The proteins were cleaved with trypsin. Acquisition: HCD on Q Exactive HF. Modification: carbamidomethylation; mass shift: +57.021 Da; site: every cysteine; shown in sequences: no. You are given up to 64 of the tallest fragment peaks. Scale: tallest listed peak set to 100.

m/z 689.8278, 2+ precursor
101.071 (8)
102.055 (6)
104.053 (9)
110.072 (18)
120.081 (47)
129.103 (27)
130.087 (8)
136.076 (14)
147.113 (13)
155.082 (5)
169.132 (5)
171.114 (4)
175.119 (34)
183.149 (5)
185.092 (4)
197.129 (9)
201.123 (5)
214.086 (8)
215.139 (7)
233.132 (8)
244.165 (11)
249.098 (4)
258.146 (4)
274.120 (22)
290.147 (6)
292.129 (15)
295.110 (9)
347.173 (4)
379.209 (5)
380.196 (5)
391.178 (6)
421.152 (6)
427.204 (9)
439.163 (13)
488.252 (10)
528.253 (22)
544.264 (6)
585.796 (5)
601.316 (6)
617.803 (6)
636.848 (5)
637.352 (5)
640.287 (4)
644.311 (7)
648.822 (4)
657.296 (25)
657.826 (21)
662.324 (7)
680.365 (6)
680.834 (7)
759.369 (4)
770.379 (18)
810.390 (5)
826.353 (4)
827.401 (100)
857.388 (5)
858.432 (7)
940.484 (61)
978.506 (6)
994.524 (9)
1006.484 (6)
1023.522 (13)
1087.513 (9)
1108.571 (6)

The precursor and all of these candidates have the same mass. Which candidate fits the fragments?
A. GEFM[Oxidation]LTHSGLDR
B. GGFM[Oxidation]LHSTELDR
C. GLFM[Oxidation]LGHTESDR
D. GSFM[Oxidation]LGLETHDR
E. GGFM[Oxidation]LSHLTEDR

The answer is D.

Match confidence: 99%
Peak labels: 175.12 [y1], 290.15 [y2], 427.20 [y3], 528.25 [y4], 657.30 [y5], 770.38 [y6], 827.40 [y7], 940.48 [y8], 1087.51 [y9], 544.26 [y9^2], 617.80 [y10^2], 292.13 [b3], 439.16 [b4], 1023.52 [y9-CH4SO], 585.80 [y10-CH4SO^2], 274.12 [b3-H2O], 421.15 [b4-H2O], 488.25 [b5-CH4SO], 657.83 [parent-CH4SO^2], 171.11 [LG internal], 295.11 [FM[Oxidation] internal], 102.06 [E immonium], 104.05 [M immonium], 110.07 [H immonium], 120.08 [F immonium]